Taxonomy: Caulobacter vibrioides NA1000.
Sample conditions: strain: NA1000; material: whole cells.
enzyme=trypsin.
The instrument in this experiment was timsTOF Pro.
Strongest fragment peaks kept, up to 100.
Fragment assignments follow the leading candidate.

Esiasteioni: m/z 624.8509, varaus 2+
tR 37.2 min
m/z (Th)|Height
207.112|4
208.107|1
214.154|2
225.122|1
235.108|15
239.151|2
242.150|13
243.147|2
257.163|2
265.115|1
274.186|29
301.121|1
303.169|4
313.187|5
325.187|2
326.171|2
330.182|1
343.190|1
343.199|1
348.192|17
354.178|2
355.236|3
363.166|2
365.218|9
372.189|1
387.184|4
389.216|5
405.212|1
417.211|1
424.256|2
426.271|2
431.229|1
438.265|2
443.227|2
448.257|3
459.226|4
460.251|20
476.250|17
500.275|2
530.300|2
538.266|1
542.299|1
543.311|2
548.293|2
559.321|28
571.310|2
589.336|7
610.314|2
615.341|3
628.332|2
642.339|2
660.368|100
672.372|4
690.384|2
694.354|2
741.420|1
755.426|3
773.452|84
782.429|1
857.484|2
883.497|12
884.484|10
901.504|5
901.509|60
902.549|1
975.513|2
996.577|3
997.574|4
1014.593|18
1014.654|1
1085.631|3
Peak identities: 274.19 = y2 +VR, 389.22 = y3 +D, 460.25 = y4 +A, 559.32 = y5 +V, 660.37 = y6 +T, 773.45 = y7 +I, 901.51 = y8 +Q, 1014.59 = y9 +I, 1085.63 = y10 +A, 235.11 = b2 +YA, 348.19 = b3 +I, 476.25 = b4 +Q, 589.34 = b5 +I, 690.38 = b6 +T, 975.51 = b9 +VAD, 257.16 = y2-NH3, 372.19 = y3-NH3, 443.23 = y4-NH3, 542.30 = y5-NH3, 883.50 = y8-H2O, 884.48 = y8-NH3, 996.58 = y9-H2O, 997.57 = y9-NH3, 330.18 = b3-H2O, 459.23 = b4-NH3, 672.37 = b6-H2O, 207.11 = a2, 448.26 = a4, 214.15 = int(IQ-CO), 242.15 = int(IQ), 313.19 = int(AIQ), 325.19 = int(QIT-H2O), 343.20 = int(QIT), 355.24 = int(IQI), 387.18 = int(TVAD), 426.27 = int(AIQI)
Leading candidate: YAIQITVADVR (very strong)
Modifications: none
Calculated mass: 1247.6874 Da
Precursor error: -0.1 ppm
Share of listed intensity explained: 87%
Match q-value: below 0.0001
Protein: Deoxyhypusine synthase-like protein (CC_0359, Q9AB72)
Position in protein: 296-306
Stretches of unproven order: V10-R11